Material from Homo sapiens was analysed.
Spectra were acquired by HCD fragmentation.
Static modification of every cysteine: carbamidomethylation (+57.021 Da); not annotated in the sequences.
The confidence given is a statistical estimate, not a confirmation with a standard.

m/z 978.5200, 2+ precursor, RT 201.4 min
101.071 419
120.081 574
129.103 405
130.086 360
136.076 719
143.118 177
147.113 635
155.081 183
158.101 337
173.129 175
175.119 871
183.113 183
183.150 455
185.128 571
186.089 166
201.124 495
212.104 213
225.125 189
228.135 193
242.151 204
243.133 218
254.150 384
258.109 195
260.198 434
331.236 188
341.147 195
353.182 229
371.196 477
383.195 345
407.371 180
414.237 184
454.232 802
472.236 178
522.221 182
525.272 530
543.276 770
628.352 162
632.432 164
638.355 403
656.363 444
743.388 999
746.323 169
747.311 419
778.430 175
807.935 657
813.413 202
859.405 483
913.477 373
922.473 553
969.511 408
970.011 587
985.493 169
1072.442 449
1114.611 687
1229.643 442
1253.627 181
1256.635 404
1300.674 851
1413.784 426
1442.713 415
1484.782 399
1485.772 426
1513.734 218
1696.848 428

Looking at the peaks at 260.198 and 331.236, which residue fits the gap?
Peak-to-peak difference 71.038; matches alanine (A), residue mass 71.037.

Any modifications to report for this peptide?
Yes. On the peptide: acetylation on the N-terminus.

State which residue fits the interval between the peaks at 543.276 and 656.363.
The observed gap, 113.087, agrees with the residue mass of leucine or isoleucine (L/I), 113.084.

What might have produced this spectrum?
(ac)-SLQTAIADAEQRGELALK
Assignment confidence: 0.95

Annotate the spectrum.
{"imm(Q)": 101.071, "y1-H2O": 129.103, "y1-NH3": 130.086, "y1": 147.113, "internal AI": 185.128, "b2-H2O": 225.125, "internal LQ": 242.151, "b2": 243.133, "internal EQ": 258.109, "y2": 260.198, "y3": 331.236, "b3-H2O": 353.182, "b3": 371.196, "internal LQTA": 414.237, "b4-H2O": 454.232, "b4": 472.236, "b5-H2O": 525.272, "b5": 543.276, "b6-H2O": 638.355, "b6": 656.363, "b15++": 813.413, "b9": 913.477, "precursor-H2O++": 969.511, "precursor-NH3++": 970.011, "y10": 1114.611, "y11": 1229.643, "y12": 1300.674, "y13": 1413.784, "y14": 1484.782, "b16": 1696.848}

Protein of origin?
Keratin, type II cytoskeletal 75 (KRT75, O95678), residues 390 to 407.

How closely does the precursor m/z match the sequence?
Since the calculated m/z is 978.5235, the error works out to -3.5 ppm.

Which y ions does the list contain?
y1, y2, y3, y10, y11, y12, y13 and y14.

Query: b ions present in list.
b2, b3, b4, b5, b6, b9, b15 and b16.